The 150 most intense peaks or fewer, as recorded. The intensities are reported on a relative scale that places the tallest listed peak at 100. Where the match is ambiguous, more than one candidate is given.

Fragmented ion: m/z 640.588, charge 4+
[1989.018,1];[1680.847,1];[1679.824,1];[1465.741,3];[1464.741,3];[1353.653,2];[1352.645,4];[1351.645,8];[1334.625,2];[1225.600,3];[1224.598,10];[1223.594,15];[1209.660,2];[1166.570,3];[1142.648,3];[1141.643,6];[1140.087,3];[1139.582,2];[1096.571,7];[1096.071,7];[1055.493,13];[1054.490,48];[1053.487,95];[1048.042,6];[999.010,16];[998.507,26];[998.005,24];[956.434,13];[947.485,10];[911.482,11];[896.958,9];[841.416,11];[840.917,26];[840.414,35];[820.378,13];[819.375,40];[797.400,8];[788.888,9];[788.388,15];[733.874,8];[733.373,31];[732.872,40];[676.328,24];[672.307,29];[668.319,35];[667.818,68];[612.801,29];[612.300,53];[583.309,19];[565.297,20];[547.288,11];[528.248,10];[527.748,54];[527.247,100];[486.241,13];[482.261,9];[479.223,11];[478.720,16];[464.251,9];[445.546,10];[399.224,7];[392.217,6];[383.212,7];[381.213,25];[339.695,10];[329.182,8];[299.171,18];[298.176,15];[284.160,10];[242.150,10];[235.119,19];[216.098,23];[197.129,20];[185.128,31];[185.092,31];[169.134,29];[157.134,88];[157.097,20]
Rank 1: ALPSPVTTLSQLQGLPHFGEHSSR, probability 0.99
Mods: none
Share of listed intensity explained: 92%
From protein: DNA-directed DNA/RNA polymerase mu (POLM, Q9NP87)
Order not shown by the fragments: A1-L2, P5-V6, S10-Q11, G19-E20, H21-R24
Peak identities: 157.097 [internal-PS-CO]; 157.134 [a2]; 169.134 [internal-PV-CO]; 185.092 [internal-PS]; 185.128 [b2]; 197.129 [internal-PV]; 216.098 [internal-SQ]; 235.119 [internal-PH]; 242.150 [internal-QL]; 284.160 [internal-SPV]; 298.176 [internal-LPS]; 299.171 [internal-LQG]; 329.182 [internal-LSQ]; 381.213 [internal-PSPV]; 399.224 [internal-PVTT]; 478.720 [y8++]; 479.223 [y8++ 13C]; 482.261 [internal-PSPVT]; 486.241 [y4]; 527.247 [y9++]; 527.748 [y9++ 13C]; 528.248 [y9++ 13C2]; 583.309 [internal-PSPVTT]; 612.300 [y11++]; 612.801 [y11++ 13C]; 667.818 [y12-NH3++]; 668.319 [y12-NH3++ 13C]; 672.307 [y6]; 676.328 [y12++]; 732.872 [y13++]; 733.373 [y13++ 13C]; 733.874 [y13++ 13C2]; 788.388 [y14-NH3++]; 788.888 [y14-NH3++ 13C]; 819.375 [y7]; 820.378 [y7 13C]; 840.414 [y15++]; 840.917 [y15++ 13C]; 841.416 [y15++ 13C2]; 896.958 [y16++]; 947.485 [y17++]; 956.434 [y8]; 998.005 [y18++]; 998.507 [y18++ 13C]; 999.010 [y18++ 13C2]; 1053.487 [y9]; 1054.490 [y9 13C]; 1055.493 [y9 13C2]; 1096.071 [y20++]; 1096.571 [y20++ 13C]; 1139.582 [y21++]; 1140.087 [y21++ 13C]; 1166.570 [y10]; 1223.594 [y11]; 1224.598 [y11 13C]; 1225.600 [y11 13C2]; 1334.625 [y12-NH3]; 1351.645 [y12]; 1352.645 [y12 13C]; 1353.653 [y12 13C2]; 1464.741 [y13]; 1465.741 [y13 13C]; 1679.824 [y15]

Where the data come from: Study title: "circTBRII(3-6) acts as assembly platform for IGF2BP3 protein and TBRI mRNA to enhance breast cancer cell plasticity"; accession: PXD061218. Material from Homo sapiens was analysed. The sample: strain: MDA-MB-231; material: cell lysate; extract: RNA pull-down with biotinylated antisense probe, on-bead tryptic digest. The sample was digested using trypsin. Setup: Orbitrap Exploris 480, HCD.